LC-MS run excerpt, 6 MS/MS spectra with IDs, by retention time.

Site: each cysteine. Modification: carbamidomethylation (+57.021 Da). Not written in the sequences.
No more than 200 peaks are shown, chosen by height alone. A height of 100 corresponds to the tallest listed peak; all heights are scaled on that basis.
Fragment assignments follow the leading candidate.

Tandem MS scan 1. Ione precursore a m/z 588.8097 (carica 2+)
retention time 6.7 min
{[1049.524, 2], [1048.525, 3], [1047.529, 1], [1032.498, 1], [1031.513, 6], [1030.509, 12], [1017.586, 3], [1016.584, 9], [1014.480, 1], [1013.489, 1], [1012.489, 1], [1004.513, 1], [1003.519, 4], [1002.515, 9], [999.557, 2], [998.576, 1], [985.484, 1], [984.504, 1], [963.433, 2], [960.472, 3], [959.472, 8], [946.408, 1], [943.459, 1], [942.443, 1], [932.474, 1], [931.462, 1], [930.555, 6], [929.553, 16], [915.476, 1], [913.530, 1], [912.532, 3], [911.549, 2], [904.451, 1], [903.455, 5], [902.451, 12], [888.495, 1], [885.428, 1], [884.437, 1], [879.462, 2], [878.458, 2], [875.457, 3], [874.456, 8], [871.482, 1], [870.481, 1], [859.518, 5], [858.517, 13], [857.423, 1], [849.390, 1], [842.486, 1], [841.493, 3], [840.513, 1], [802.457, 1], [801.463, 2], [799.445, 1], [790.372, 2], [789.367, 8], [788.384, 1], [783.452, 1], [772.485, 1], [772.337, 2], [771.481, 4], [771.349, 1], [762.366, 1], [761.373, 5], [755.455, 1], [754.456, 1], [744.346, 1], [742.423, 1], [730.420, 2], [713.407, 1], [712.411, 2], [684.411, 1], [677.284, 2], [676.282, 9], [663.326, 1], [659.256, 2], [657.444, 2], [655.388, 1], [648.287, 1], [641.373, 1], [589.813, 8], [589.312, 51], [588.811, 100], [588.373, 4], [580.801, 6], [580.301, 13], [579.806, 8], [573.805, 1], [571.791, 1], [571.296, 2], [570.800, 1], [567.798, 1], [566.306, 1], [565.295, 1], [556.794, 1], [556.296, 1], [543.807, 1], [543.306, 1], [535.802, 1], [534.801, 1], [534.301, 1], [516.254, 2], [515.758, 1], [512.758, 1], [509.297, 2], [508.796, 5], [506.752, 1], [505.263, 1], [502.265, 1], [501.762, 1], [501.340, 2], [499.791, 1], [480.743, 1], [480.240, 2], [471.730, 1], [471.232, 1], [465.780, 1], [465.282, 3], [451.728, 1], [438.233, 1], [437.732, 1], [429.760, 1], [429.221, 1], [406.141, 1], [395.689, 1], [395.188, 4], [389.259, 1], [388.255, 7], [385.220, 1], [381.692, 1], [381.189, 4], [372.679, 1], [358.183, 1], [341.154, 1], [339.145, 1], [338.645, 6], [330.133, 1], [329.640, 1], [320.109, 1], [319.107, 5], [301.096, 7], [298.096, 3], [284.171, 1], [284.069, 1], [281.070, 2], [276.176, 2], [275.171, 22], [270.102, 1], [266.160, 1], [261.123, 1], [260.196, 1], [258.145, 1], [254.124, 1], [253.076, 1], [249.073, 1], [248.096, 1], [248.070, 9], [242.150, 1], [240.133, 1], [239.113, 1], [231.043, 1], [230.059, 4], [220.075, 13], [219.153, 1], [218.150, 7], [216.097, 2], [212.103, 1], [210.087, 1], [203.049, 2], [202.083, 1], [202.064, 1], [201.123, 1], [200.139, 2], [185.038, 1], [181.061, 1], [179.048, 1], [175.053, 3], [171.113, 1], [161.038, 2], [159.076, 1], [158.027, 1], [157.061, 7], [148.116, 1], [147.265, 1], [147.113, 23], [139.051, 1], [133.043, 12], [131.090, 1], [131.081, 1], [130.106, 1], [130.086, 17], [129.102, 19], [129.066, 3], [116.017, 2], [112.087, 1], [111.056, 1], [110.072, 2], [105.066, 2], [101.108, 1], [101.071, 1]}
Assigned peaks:
- y1, 147.113
- y2, 218.150
- y3, 275.171
- y4, 388.255
- y5, 501.340
- y6, 657.444
- y7, 771.481
- y8, 858.517
- y8²⁺, 429.760
- y9, 929.553
- y9²⁺, 465.282
- y10, 1016.584
- y10²⁺, 508.796
- b2, 248.070
- b3, 319.107
- b4, 406.141
- b6, 676.282
- b6²⁺, 338.645
- b7, 789.367
- b7²⁺, 395.188
- b8, 902.451
- b8²⁺, 451.728
- b9, 959.472
- b9²⁺, 480.240
- b10, 1030.509
- b10²⁺, 515.758
- y1-H2O, 129.102
- y1-NH3, 130.086
- y2-H2O, 200.139
- y2-NH3, 201.123
- y3-NH3, 258.145
- y7-NH3, 754.456
- y8-NH3, 841.493
- y9-H2O, 911.549
- y9-NH3, 912.532
- y10-H2O, 998.576
- y10-NH3, 999.557
- y10-H2O²⁺, 499.791
- b2-H2O, 230.059
- b3-H2O, 301.096
- b6-NH3, 659.256
- b6-H2O²⁺, 329.640
- b6-NH3²⁺, 330.133
- b7-H2O, 771.349
- b7-NH3, 772.337
- b8-H2O, 884.437
- b8-NH3, 885.428
- b9-NH3, 942.443
- b9-H2O²⁺, 471.232
- b10-NH3, 1013.489
- b10-H2O²⁺, 506.752
- a1, 133.043
- a2, 220.075
- a6, 648.287
- a7, 761.373
- a8, 874.456
- a10, 1002.515
- parent-H2O²⁺, 579.806
- parent-NH3²⁺, 580.301
- parent²⁺, 588.811
- int(GA-CO), 101.071
- int(GA), 129.066
- int(SA-CO), 131.081
- int(SA), 159.076
- int(IG), 171.113
- int(SN), 202.083
- int(IGA), 242.150
- int(SNR), 358.183
- int(ASNR), 429.221
- imm(K), 101.108
- imm(R-NH3), 112.087
- y1-H2O M+1, 130.106
- y1-NH3 M+1, 131.090
- y1 M+1, 148.116
- y2 M+1, 219.153
- b2 M+1, 249.073
- y3 M+1, 276.176
- b3 M+1, 320.109
- b6²⁺ M+1, 339.145
- y4 M+1, 389.259
- b7²⁺ M+1, 395.689
- y9²⁺ M+1, 465.780
- b9-H2O²⁺ M+1, 471.730
- b9²⁺ M+1, 480.743
- y10²⁺ M+1, 509.297
- parent-NH3²⁺ M+1, 580.801
- parent²⁺ M+1, 589.312
- parent²⁺ M+2, 589.813
- b6 M+1, 677.284
- y7-NH3 M+1, 755.455
- y7 M+1, 772.485
- b7 M+1, 790.372
- y8 M+1, 859.518
- a8 M+1, 875.457
- b8 M+1, 903.455
- b8 M+2, 904.451
- y9-NH3 M+1, 913.530
- y9 M+1, 930.555
- b9 M+1, 960.472
- a10 M+1, 1003.519
- y10 M+1, 1017.586
- b10 M+1, 1031.513
Possible peptides:
* CSASNRIIGAK - 99%
Calculated monoisotopic mass: 1175.6081 Da
Share of listed intensity explained: 83%
From protein: Small ribosomal subunit protein eS21 (RPS21, P63220)

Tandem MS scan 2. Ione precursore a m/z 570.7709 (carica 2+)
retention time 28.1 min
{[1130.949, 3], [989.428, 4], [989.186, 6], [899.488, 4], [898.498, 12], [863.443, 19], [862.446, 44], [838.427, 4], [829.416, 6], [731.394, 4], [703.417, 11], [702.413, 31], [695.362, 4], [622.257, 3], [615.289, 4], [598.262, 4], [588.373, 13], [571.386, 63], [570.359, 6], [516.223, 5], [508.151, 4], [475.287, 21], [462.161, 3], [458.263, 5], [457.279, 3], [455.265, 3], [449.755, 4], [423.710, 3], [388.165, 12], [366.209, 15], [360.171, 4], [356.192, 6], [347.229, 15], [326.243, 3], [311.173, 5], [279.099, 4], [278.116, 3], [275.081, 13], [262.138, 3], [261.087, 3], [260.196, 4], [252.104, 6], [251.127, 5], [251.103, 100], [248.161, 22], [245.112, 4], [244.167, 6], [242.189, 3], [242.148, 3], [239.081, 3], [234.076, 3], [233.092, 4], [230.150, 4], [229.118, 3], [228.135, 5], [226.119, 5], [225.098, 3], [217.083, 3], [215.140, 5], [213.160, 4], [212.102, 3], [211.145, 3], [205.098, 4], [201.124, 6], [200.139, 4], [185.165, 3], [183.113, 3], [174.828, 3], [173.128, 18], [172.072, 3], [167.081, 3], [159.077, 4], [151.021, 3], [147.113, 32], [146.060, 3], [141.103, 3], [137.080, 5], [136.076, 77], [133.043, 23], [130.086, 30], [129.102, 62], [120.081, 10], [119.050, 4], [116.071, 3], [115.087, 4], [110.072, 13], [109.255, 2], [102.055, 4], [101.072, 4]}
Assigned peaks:
- y1, 147.113
- y2, 248.161
- y3, 347.229
- y4, 475.287
- y5, 588.373
- y6, 702.413
- y7, 862.446
- b2, 279.099
- y1-H2O, 129.102
- y1-NH3, 130.086
- y2-H2O, 230.150
- y4-H2O, 457.279
- y4-NH3, 458.263
- b2-H2O, 261.087
- a2, 251.103
- int(VT-CO), 173.128
- int(VT-H2O), 183.113
- int(NI-CO), 200.139
- int(VT), 201.124
- int(NI), 228.135
- int(IQ), 242.148
- int(CN), 275.081
- int(NIQ), 356.192
- int(CNI), 388.165
- int(NIQV), 455.265
- int(CNIQ), 516.223
- imm(Q), 101.072
- imm(C(cam)), 133.043
- imm(Y), 136.076
- imm(Y) M+1, 137.080
- a2 M+1, 252.104
- y6 M+1, 703.417
- y7 M+1, 863.443
Possible peptides:
* N(deam)YCNIQVTK - 99%
Calculated monoisotopic mass: 1139.5281 Da
Share of listed intensity explained: 67%
From protein: Coatomer subunit delta (ARCN1, P48444)

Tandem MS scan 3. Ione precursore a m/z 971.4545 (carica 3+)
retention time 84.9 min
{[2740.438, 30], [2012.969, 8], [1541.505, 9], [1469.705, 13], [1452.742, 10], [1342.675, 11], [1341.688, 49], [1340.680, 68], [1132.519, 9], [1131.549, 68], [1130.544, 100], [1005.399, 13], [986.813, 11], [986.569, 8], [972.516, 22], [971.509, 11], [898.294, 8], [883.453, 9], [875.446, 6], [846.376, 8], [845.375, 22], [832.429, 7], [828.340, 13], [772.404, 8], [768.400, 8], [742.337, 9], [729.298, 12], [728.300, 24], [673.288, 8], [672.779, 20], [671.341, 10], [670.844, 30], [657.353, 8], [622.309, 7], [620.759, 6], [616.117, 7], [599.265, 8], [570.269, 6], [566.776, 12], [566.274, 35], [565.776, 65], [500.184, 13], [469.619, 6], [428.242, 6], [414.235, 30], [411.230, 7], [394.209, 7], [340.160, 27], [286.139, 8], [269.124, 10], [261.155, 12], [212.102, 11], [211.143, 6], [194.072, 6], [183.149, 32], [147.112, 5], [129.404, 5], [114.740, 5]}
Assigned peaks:
- y1, 147.112
- y2, 261.155
- y7, 832.429
- y10, 1130.544
- y10²⁺, 565.776
- y11²⁺, 622.309
- y12, 1340.680
- y12²⁺, 670.844
- y13, 1469.705
- b3, 286.139
- b8, 845.375
- b9, 1005.399
- b7-H2O, 728.300
- b8-NH3, 828.340
- int(PL-CO), 183.149
- int(PL), 211.143
- int(PGN), 269.124
- int(PGNA), 340.160
- y10²⁺ M+1, 566.274
- y10²⁺ M+2, 566.776
- y12²⁺ M+1, 671.341
- b7-H2O M+1, 729.298
- b8 M+1, 846.376
- y10 M+1, 1131.549
- y12 M+1, 1341.688
Possible peptides:
* DAVNQM(ox)AVCPGNAVEPLPSNSENLQNK - 90%
Calculated monoisotopic mass: 2911.3440 Da
Share of listed intensity explained: 66%
From protein: Multiple PDZ domain protein (MPDZ, O75970)

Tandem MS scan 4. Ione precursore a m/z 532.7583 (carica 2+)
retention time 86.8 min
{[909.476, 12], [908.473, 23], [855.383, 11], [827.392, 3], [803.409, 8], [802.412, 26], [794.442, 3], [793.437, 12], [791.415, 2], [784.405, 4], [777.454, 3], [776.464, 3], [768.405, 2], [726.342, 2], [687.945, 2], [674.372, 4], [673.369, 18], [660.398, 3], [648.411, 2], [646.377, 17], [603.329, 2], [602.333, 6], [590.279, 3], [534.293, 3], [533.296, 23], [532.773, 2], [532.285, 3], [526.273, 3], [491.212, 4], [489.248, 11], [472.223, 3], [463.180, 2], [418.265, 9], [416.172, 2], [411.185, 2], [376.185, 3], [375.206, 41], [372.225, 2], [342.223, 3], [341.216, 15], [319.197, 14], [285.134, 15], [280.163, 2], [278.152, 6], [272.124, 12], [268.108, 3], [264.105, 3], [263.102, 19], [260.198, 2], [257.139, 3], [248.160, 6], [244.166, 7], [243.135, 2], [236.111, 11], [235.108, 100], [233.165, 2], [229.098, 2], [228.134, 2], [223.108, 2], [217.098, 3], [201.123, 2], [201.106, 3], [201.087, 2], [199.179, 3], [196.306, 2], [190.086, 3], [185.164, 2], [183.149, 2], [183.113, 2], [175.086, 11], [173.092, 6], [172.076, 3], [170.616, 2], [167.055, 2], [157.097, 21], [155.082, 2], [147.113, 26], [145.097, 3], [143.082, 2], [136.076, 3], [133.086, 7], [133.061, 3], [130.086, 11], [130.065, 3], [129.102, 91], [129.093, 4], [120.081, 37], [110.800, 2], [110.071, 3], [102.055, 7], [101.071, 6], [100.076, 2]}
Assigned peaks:
- y1, 147.113
- y2, 278.152
- y3, 375.206
- y4, 489.248
- y5, 602.333
- y6, 673.369
- y7, 802.412
- b2, 263.102
- b4, 463.180
- y1-H2O, 129.102
- y1-NH3, 130.086
- y4-NH3, 472.223
- a2, 235.108
- int(Q(deam)A-CO), 173.092
- int(Q(deam)A), 201.087
- int(PM-CO), 201.106
- int(LN), 228.134
- int(PM), 229.098
- imm(F), 120.081
- a2 M+1, 236.111
- b2 M+1, 264.105
- y6 M+1, 674.372
- y7 M+1, 803.409
Possible peptides:
* DFQ(deam)ALNPMK - 99%
Calculated monoisotopic mass: 1063.5008 Da
Share of listed intensity explained: 55%
From protein: Maleylacetoacetate isomerase (GSTZ1, O43708)

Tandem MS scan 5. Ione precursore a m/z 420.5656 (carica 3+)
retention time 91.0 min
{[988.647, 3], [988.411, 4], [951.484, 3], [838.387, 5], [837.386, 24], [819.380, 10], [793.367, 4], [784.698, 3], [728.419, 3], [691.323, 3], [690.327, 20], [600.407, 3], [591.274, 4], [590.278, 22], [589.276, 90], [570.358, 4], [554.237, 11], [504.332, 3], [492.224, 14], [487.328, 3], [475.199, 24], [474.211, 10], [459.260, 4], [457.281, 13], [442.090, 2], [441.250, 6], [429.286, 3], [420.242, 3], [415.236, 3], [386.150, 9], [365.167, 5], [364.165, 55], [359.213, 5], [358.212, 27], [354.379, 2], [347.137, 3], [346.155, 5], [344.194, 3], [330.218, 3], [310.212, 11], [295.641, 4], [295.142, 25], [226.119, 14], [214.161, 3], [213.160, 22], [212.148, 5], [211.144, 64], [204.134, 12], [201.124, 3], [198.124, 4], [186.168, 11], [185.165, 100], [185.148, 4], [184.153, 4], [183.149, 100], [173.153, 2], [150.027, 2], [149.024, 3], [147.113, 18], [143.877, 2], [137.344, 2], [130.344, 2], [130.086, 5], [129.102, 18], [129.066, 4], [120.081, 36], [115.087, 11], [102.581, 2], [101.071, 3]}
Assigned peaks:
- y1, 147.113
- y2, 204.134
- y3, 364.165
- y4, 492.224
- y5, 589.276
- y5²⁺, 295.142
- y6, 690.327
- y7, 837.386
- b2, 213.160
- b3, 310.212
- b5, 570.358
- y1-H2O, 129.102
- y1-NH3, 130.086
- y3-H2O, 346.155
- y3-NH3, 347.137
- y4-H2O, 474.211
- y4-NH3, 475.199
- y7-H2O, 819.380
- a2, 185.165
- int(IP-CO), 183.149
- int(PQ-CO), 198.124
- int(IP), 211.144
- int(PQ), 226.119
- int(PLF), 358.212
- int(PQC), 386.150
- int(PLFT), 459.260
- imm(Q), 101.071
- imm(F), 120.081
- int(IP-CO) M+1, 184.153
- a2 M+1, 186.168
- int(IP) M+1, 212.148
- b2 M+1, 214.161
- y5²⁺ M+1, 295.641
- int(PLF) M+1, 359.213
- y3 M+1, 365.167
- y5 M+1, 590.278
- y6 M+1, 691.323
- y7 M+1, 838.387
Possible peptides:
* VIPLFTPQCGK - 99%
Calculated monoisotopic mass: 1258.6744 Da
Share of listed intensity explained: 87%

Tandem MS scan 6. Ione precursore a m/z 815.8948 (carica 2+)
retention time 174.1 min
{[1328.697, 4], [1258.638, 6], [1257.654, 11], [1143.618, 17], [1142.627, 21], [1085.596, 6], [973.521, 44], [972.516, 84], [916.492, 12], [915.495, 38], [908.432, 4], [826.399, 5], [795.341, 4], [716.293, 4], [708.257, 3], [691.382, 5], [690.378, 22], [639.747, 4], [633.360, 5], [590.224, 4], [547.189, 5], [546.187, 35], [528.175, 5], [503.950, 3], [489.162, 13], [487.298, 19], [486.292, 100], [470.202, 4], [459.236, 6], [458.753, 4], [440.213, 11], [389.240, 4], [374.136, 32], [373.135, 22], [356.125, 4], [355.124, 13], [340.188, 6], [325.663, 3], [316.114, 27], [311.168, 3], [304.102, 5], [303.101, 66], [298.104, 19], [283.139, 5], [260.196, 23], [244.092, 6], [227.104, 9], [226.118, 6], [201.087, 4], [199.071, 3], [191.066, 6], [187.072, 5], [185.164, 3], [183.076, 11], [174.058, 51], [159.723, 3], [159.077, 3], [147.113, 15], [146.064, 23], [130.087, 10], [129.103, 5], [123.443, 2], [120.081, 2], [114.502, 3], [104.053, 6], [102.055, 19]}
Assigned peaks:
- y1, 147.113
- y2, 260.196
- y3, 389.240
- y4, 486.292
- y5, 633.360
- y6, 690.378
- y8, 915.495
- y9, 972.516
- y10, 1085.596
- y11, 1142.627
- b7, 716.293
- y1-H2O, 129.103
- y1-NH3, 130.087
- b8-H2O, 795.341
- int(EA-H2O), 183.076
- int(EA), 201.087
- int(PQ), 226.118
- int(PE), 227.104
- int(GPQ), 283.139
- int(PEL), 340.188
- imm(E), 102.055
- imm(M), 104.053
- imm(F), 120.081
- y4 M+1, 487.298
- y6 M+1, 691.382
- y8 M+1, 916.492
- y9 M+1, 973.521
Possible peptides:
* (carb)-MEANGLGPQGFPELK - 99%
Calculated monoisotopic mass: 1629.7821 Da
Share of listed intensity explained: 52%
From protein: Uroporphyrinogen decarboxylase (UROD, P06132)

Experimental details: The origin of the sample is Homo sapiens. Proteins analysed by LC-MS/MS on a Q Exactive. Sample details: method: Q Exactive, LC-MS/MS. Digestion of the proteins employed trypsin. Method used for fragmentation: HCD.